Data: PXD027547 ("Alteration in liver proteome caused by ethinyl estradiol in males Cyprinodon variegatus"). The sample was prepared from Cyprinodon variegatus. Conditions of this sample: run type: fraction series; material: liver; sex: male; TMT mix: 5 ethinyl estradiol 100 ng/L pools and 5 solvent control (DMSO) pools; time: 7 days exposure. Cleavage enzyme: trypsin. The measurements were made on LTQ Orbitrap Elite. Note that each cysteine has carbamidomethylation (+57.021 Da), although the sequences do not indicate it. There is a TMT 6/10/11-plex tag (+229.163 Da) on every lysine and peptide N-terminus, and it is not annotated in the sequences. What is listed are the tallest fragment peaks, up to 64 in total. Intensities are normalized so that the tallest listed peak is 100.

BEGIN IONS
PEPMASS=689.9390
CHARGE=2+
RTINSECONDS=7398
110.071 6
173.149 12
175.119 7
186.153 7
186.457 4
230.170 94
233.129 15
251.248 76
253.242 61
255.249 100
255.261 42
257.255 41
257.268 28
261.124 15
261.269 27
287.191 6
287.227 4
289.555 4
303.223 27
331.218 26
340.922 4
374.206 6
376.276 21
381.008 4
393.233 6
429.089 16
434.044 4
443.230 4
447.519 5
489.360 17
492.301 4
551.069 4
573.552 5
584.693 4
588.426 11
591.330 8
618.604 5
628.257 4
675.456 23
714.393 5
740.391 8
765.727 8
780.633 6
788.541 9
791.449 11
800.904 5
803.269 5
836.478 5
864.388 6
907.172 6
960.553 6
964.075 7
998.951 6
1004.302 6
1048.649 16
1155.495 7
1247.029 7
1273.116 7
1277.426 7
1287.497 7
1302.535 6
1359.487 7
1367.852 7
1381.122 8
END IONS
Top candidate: TPYLSVLK, probability 0.99
Elemental formula: C60[13C]8H113N11[15N]2O16
Share of listed intensity explained: 28%
Backbone bonds with an ion: 6 of 7
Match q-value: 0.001
From protein: Guanine nucleotide-binding protein-like 1 (A0A3Q2DJH5)
Protein's organism: Cyprinodon variegatus
Residues whose order the peaks leave open: P2-Y3
Assignments:
* 376.276 = y1
* 489.360 = y2
* 588.426 = y3
* 675.456 = y4
* 788.541 = y5
* 1048.649 = y7
* 331.218 = b1
* 591.330 = b3
* 791.449 = b5
* 303.223 = a1
* 230.170 = whole tag